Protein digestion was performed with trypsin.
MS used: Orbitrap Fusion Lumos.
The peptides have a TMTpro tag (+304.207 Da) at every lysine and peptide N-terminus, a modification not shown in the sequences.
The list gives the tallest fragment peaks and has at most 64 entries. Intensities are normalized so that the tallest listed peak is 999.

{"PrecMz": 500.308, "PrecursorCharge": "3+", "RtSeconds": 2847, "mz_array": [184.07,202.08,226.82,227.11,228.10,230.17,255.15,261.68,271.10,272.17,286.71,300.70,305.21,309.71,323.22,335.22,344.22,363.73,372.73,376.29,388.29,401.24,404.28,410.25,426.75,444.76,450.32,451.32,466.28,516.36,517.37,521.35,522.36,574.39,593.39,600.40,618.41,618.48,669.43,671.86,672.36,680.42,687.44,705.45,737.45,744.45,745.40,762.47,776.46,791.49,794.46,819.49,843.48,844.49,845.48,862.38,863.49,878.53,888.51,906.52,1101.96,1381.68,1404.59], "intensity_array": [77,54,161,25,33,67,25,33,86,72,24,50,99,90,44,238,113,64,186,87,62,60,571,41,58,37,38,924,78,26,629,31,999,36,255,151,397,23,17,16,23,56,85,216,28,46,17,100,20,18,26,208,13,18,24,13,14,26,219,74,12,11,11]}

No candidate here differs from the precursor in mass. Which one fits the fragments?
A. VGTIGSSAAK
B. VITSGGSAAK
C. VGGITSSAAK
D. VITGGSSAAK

Candidate B: VITSGGSAAK.

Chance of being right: 99%
Fragment matches: 451.32 (y1); 522.36 (y2); 261.68 (y2^2); 593.39 (y3); 680.42 (y4); 737.45 (y5); 794.46 (y6); 404.28 (b1); 517.37 (b2); 618.41 (b3); 705.45 (b4); 762.47 (b5); 819.49 (b6); 906.52 (b7); 776.46 (y6-H2O); 863.49 (y7-H2O); 600.40 (b3-H2O); 687.44 (b4-H2O); 744.45 (b5-H2O); 888.51 (b7-H2O); 376.29 (a1); 791.49 (a6); 878.53 (a7); 184.07 (int SGG-H2O); 202.08 (int SGG); 305.21 (intact tag)